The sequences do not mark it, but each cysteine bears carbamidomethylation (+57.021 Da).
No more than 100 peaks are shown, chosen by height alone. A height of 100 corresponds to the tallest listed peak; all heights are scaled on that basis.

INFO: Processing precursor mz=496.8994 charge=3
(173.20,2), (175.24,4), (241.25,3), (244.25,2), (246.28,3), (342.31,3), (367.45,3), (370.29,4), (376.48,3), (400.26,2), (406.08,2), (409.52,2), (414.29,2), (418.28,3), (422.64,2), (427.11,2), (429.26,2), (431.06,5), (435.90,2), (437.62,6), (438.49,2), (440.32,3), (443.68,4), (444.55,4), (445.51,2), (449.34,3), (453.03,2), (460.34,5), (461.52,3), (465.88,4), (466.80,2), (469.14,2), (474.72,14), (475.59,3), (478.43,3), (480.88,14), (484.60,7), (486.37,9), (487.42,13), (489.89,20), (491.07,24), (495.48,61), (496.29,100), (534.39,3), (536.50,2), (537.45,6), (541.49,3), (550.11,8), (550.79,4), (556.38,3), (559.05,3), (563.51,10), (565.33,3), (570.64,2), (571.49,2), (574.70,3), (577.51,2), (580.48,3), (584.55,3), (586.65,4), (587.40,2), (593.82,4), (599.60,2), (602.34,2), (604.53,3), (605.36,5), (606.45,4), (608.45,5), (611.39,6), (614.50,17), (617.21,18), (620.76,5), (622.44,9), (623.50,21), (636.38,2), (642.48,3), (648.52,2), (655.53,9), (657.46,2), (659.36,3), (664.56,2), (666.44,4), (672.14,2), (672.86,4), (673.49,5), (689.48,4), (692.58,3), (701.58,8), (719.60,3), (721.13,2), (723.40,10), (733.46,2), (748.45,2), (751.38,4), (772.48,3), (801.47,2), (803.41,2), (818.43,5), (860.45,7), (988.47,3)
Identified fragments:
175.24 → y1
246.28 → y2
666.44 → y6
723.40 → y7
860.45 → y8
988.47 → y9
559.05 → y10++
623.50 → y11++
672.86 → y12++
701.58 → y13++
244.25 → b3
622.44 → b12++
550.11 → y10-H2O++ or y10-NH3++
491.07 → prec-H2O+++
Best hit: SGVEQQHGGAYEAR (0.99)
Modifications: none | Calculated mass: 1487.6753 Da | Backbone bonds with an ion: 10 of 13 | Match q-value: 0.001 | Protein: RalBP1-associated Eps domain-containing protein 2 isoform X1 (REPS2, A0ABM5FYI2) | Protein's organism: Pogona vitticeps | Measured neutral mass: 1487.676 Da

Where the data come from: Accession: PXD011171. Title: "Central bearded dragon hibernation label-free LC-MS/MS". The specimen is from Pogona vitticeps. Digestion protease: trypsin. Spectrometer: Orbitrap Fusion Lumos. Fragments were measured at unit resolution, so match them within 0.5 m/z.